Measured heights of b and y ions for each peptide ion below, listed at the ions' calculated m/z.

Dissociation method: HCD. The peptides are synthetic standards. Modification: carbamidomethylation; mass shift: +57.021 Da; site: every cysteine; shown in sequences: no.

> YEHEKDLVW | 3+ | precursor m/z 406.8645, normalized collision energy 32
205.0972 999 y1
293.1132 122 b2
395.2107 54 y6²⁺
401.6719 125 b6²⁺
430.1721 309 b3
559.2147 192 b4
687.3097 112 b5
802.3366 417 b6
915.4207 194 b7

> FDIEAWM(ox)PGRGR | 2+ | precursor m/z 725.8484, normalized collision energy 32
175.1190 140 y1
232.1404 148 y2
263.1026 337 b2
345.1792 21 y6²⁺
376.1867 178 b3
438.2189 16 y7²⁺
473.7374 267 y8²⁺
505.2293 167 b4
538.2587 62 y9²⁺
542.3157 333 y5
576.2664 211 b5
594.8008 999 y10²⁺
652.3142 21 y11²⁺
689.3511 57 y6
762.3457 69 b6
875.4305 18 y7
909.3811 23 b7
946.4676 17 y8
1075.5101 18 y9

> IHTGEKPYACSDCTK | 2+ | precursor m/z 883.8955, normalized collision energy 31
251.1503 999 b2
352.1979 263 b3
408.1911 377 y3
538.2620 247 b5
666.3569 208 b6
758.8240 343 y13²⁺
827.3534 424 y14²⁺
1101.4340 790 y9
1229.5289 178 y10
1359.5997 181 b12
1516.6406 621 y13

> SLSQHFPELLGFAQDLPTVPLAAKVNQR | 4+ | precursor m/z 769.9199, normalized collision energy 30
175.1190 18 y1
201.1234 60 b2
277.1401 7 b5²⁺
303.1775 15 y2
393.7327 26 y7²⁺
417.2205 44 y3
431.9261 71 y12³⁺
450.2747 16 y8²⁺
463.7220 26 b8²⁺
498.8011 448 y9²⁺
516.2889 69 y4
520.2640 68 b9²⁺
548.3353 107 y10²⁺
550.6493 6 y15³⁺
553.2729 75 b5
576.8060 31 b10²⁺
598.8591 42 y11²⁺
605.3168 97 b11²⁺
644.3839 58 y5
647.3855 999 y12²⁺
678.8510 32 b12²⁺
700.3413 286 b6
703.9276 237 y13²⁺
714.3695 28 b13²⁺
715.4210 89 y6
761.4410 223 y14²⁺
786.4581 90 y7
797.3940 9 b7
825.4703 165 y15²⁺
835.9123 20 b15²⁺
860.9888 106 y16²⁺
892.4543 13 b16²⁺
899.5421 37 y8
926.4366 153 b8
934.5231 17 y17²⁺
963.0338 76 y18²⁺
996.5949 982 y9
1019.5758 10 y19²⁺
1039.5208 217 b9
1095.6633 52 y10
1152.6047 125 b10
1181.6257 14 b22²⁺
1196.7109 48 y11
1209.6262 191 b11
1293.7638 242 y12
1356.6947 55 b12
1406.8478 11 y13
1427.7318 31 b13
1521.8748 10 y14
1670.8173 10 b15

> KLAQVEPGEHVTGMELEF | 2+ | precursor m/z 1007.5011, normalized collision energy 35
166.0863 128 y1
242.1863 157 b2
313.2234 188 b3
408.2129 30 y3
441.2820 101 b4
540.3504 223 b5
545.2880 999 b10²⁺
594.8222 236 b11²⁺
645.3461 171 b12²⁺
669.3930 403 b6
673.8568 828 b13²⁺
739.3770 265 b14²⁺
803.8983 539 b15²⁺
823.4672 55 b8
860.4404 203 b16²⁺
924.9617 60 b17²⁺
952.5098 440 b9
1062.4924 54 y9
1089.5687 284 b10
1188.6372 193 b11
1289.6848 35 b12
1345.6093 171 y12

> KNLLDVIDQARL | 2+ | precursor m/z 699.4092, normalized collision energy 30
132.1019 33 y1
288.2030 43 y2
342.2080 36 b6²⁺
356.2292 266 b3
359.2401 52 y3
469.3133 232 b4
487.2987 479 y4
584.3402 240 b5
602.3256 310 y5
633.8619 129 b11²⁺
635.3617 24 y11²⁺
683.4086 145 b6
715.4097 517 y6
796.4927 85 b7
814.4781 512 y7
911.5197 145 b8
929.5051 999 y8
1039.5782 23 b9
1042.5891 625 y9
1110.6154 30 b10
1155.6732 452 y10
1269.7162 428 y11

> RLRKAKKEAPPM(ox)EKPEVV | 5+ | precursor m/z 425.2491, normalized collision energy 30
118.0863 486 y1
213.6504 13 b3²⁺
217.1547 36 y2
294.5434 16 b7³⁺
337.5576 18 b8³⁺
361.2366 148 b9³⁺
377.2639 19 b6²⁺
393.5875 999 b10³⁺
425.9384 308 b11³⁺
441.3114 26 b7²⁺
443.2500 21 y4
474.9503 202 b12³⁺
505.8327 72 b8²⁺
517.9645 332 b13³⁺
541.3513 495 b9²⁺
560.6628 52 b14³⁺
589.8777 104 b10²⁺
593.0137 24 b15³⁺
636.0279 217 b16³⁺
711.9218 67 b12²⁺
776.4431 107 b13²⁺
840.4905 27 b14²⁺

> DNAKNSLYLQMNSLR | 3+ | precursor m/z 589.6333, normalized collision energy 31
175.1190 141 y1
230.0771 98 b2
245.1426 5 y4²⁺
288.2030 44 y2
301.1143 40 b3
310.6629 15 y5²⁺
315.6457 25 b6²⁺
372.1878 33 b7²⁺
374.6922 39 y6²⁺
375.2350 120 y3
429.2092 21 b4
431.2342 31 y7²⁺
453.7194 44 b8²⁺
489.2780 477 y4
510.2614 19 b9²⁺
512.7659 5 y8²⁺
543.2521 54 b5
620.3185 999 y5
630.2842 220 b6
639.8110 14 b11²⁺
733.8928 13 y12²⁺
743.3682 416 b7
748.3770 995 y6
769.4114 14 y13²⁺
826.4329 36 y14²⁺
861.4611 389 y7
906.4316 334 b8
1019.5156 43 b9
1024.5244 162 y8
1147.5742 26 b10
1338.6835 7 y11

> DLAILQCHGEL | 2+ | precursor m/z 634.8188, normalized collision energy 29
132.1019 42 y1
229.1183 660 b2
300.1554 999 b3
372.1607 5 y6²⁺
413.2395 226 b4
428.7027 65 y7²⁺
455.2249 141 y4
476.2395 2 b8²⁺
485.2448 39 y8²⁺
520.7633 38 y9²⁺
526.3235 36 b5
577.3054 6 y10²⁺
615.2555 166 y5
654.3821 7 b6
743.3141 169 y6
814.4128 3 b7
856.3982 572 y7
951.4717 9 b8
969.4822 230 y8
1040.5193 204 y9
1137.5358 17 b10

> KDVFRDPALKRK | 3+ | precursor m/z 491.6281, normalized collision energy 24
147.1128 14 y1
244.1292 21 b2
272.7001 5 y4²⁺
308.2187 7 y5²⁺
343.1976 6 b3
356.7451 999 y6²⁺
381.2007 217 b6²⁺
431.3089 18 y3
465.2456 23 b8²⁺
521.7877 13 b9²⁺
544.3929 29 y4
565.8433 58 y9²⁺
615.3775 177 y10²⁺
663.8857 32 b11²⁺
672.8909 792 y11²⁺
712.4828 148 y6
761.3940 452 b6

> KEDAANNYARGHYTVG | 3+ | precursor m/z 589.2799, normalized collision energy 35
175.1077 275 y2
258.1448 67 b2
276.1554 59 y3
372.1696 21 b7²⁺
373.1718 73 b3
439.2187 18 y4
444.2089 39 b4
453.7012 7 b8²⁺
515.2460 55 b5
567.2703 26 b10²⁺
595.7811 49 b11²⁺
626.2969 13 y11²⁺
629.2889 47 b6
633.2991 23 y6
661.8154 16 y12²⁺
664.3105 999 b12²⁺
697.3340 14 y13²⁺
743.3318 45 b7
745.8422 176 b13²⁺
754.8475 35 y14²⁺
789.4002 24 y7
796.3660 89 b14²⁺
819.3688 27 y15²⁺
860.4373 44 y8
977.4323 8 b9
1023.5007 19 y9
1133.5334 6 b10
1137.5436 13 y10
1190.5549 7 b11

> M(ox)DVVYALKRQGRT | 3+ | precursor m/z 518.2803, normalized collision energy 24
120.0655 3 y1
263.0696 240 b2
309.1775 12 y5²⁺
362.1380 305 b3
373.2250 15 y6²⁺
429.7670 21 y7²⁺
461.2065 39 b4
465.2856 89 y8²⁺
546.8173 552 y9²⁺
596.3515 999 y10²⁺
624.2698 4 b5
645.8857 462 y11²⁺
703.3992 212 y12²⁺